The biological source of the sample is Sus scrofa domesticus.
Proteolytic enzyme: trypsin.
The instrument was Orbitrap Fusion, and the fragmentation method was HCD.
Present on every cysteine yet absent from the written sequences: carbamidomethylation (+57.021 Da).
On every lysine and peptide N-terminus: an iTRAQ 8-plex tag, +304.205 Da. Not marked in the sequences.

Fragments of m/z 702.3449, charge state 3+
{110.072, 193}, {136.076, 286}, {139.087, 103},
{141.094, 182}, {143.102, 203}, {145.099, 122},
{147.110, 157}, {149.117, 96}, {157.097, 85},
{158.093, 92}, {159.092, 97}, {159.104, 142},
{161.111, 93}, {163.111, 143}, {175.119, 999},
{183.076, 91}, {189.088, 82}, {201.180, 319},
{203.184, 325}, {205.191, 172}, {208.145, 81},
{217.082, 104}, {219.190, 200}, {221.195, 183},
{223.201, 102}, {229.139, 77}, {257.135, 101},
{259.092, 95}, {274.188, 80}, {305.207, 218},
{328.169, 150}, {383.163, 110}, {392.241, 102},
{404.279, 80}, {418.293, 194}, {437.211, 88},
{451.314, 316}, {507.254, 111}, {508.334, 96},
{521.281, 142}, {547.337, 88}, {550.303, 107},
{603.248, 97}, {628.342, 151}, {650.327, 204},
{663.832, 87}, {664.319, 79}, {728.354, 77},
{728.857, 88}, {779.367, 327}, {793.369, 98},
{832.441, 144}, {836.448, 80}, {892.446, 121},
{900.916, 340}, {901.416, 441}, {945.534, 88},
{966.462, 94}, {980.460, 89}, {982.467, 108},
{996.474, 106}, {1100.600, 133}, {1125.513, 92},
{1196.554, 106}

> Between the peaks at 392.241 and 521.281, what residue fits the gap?
Here the gap is 129.040, a match for glutamate (E) with its residue mass of 129.043.

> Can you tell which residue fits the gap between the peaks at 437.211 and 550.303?
Measured gap 113.092 versus residue mass 113.084: a match to leucine or isoleucine (L/I).

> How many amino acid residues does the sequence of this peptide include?
Residue count: 14.

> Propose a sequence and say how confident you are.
{"SEEELAECFRIFDR": "99%"}

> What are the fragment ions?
{"y_1": 175.119, "y_3": 437.211, "y_4": 550.303, "y_7++": 507.254, "y_10++": 663.832, "y_11++": 728.354, "b_1": 392.241, "b_2": 521.281, "b_3": 650.327, "b_4": 779.367, "b_5": 892.446, "y_1-NH3": 158.093, "y_6-NH3": 836.448, "y_7-NH3": 996.474, "y_8-NH3": 1125.513, "y_9-NH3": 1196.554, "y_11++ 13C": 728.857}

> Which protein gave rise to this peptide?
Troponin C, skeletal muscle (TNNC2, P02587), residues 91 to 104; the same sequence is also encoded elsewhere (other genes: 26).